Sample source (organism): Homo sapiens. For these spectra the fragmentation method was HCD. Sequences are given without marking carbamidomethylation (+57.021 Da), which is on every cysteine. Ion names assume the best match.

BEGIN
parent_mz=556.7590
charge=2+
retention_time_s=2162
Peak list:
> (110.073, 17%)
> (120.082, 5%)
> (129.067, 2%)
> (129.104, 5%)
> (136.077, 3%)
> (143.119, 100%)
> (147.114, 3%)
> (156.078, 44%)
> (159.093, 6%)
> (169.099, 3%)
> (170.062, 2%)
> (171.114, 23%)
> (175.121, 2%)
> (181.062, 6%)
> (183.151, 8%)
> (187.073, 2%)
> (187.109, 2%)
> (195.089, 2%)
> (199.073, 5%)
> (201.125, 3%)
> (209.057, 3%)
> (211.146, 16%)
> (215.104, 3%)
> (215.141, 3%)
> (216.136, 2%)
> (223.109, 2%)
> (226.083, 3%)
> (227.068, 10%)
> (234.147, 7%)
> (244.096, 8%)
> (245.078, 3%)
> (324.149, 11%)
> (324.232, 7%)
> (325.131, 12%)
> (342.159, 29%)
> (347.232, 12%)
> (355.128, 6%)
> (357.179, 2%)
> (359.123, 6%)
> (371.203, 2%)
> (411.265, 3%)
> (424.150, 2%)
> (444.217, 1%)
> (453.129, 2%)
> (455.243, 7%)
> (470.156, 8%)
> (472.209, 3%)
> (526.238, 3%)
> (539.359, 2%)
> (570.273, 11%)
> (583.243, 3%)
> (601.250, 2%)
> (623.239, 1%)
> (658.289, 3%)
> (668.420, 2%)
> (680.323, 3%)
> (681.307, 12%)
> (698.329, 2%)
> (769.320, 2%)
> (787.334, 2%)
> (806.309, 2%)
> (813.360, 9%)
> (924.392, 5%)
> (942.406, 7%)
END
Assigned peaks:
143.119	a2
156.078	y1
342.159	y2
171.114	b2
110.073	H immonium
681.307	y5-NH3
570.273	y4
324.149	y2-H2O
227.068	ED-H2O internal
813.360	y6
244.096	DQ internal
455.243	y3
942.406	y7
159.093	W immonium
359.123	DQN[Deamidated] internal
924.392	y7-H2O
472.209	DQN[Deamidated]L internal
245.078	ED internal
698.329	y5
357.179	QN[Deamidated]L internal
Rank 1: GLEDQN[Deamidated]LWH (almost certain)
Modified residues: deamidation on N6
Chemical formula: C49H69N13O17
Calculated monoisotopic mass: 1111.4934 Da
Mass error: +9.0 ppm
Species: Homo sapiens
Precursor neutral mass: 1111.503 Da
Order not shown by the fragments: G1-L2